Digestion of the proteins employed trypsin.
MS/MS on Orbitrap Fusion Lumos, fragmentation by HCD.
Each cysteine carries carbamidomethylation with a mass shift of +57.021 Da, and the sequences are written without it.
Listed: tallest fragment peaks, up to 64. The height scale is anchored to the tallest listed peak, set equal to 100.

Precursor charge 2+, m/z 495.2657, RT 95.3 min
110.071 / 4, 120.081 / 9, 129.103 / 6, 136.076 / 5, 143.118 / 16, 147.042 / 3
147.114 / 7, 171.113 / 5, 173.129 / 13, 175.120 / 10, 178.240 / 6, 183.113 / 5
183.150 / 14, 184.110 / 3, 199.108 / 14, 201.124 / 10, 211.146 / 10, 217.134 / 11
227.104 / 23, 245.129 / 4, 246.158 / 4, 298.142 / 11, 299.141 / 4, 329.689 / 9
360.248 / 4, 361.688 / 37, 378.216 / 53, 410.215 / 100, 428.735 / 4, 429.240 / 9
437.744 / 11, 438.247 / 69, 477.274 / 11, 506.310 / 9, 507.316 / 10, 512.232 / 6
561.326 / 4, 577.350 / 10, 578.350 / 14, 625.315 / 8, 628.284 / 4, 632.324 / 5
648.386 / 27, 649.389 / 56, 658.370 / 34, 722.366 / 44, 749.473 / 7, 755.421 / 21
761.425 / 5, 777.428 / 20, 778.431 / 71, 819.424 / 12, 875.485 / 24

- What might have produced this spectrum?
  GLPPLW[Trp->Kynurenin]M[Oxidation]R
Confidence in the match: 90%

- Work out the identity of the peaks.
  143.12: a(2), 171.11: b(2), 175.12: y(1), 329.69: y(5)-CH4SO++, 361.69: y(5)++, 378.22: y(6)-CH4SO++, 410.22: y(6)++, 512.23: y(3), 625.32: y(4), 658.37: y(5)-CH4SO, 722.37: y(5), 755.42: y(6)-CH4SO, 819.42: y(6)

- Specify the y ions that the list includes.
  y1, y3, y4, y5 and y6.